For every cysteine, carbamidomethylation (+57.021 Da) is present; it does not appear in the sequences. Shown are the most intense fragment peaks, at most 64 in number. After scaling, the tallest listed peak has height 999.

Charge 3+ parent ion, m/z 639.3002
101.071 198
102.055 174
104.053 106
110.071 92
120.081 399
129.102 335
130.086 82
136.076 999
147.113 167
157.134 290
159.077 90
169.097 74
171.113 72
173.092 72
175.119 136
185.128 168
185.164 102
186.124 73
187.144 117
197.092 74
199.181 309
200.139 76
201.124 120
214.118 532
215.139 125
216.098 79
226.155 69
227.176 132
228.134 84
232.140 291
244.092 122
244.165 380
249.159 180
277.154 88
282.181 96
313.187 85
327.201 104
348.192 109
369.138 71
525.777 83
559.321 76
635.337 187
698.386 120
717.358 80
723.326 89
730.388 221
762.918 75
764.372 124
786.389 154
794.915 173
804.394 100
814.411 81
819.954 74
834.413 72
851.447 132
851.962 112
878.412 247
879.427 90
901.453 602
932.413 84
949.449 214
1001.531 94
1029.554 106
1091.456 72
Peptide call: ALQEQFSYANEMM[Oxidation]IPK
Reliability: low
Competing matches: ALQEQFSYANEM[Oxidation]MIPK, low
Precursor neutral mass: 1914.879 Da
Fragment ions (first sequence): 136.076 imm(Y) | 120.081 imm(F) | 244.165 y2 | 129.102 y1-18 | 157.134 a2 | 878.412 y7 | 949.449 y8 | 101.071 imm(Q) | 102.055 imm(E) | 185.128 b2 | 147.113 y1 | 764.372 y6 | 104.053 imm(M) | 804.394 b7 | 313.187 b3 | 932.413 y8-17 | 130.086 y1-17 | 814.411 y7-64 | 717.358 b6 | 226.155 y2-18
Apparently also in the isolation window: VNLEGM[Oxidation]ILKPNMVIDGR (3+, m/z 639.01): 175.119 y1 | 214.118 b2 | 232.140 y2 | 327.201 b3 | 559.321 y5 | 901.453 y8 | 1029.554 y9

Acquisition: Digestion: trypsin. Measured on Orbitrap Exploris 480 (HCD).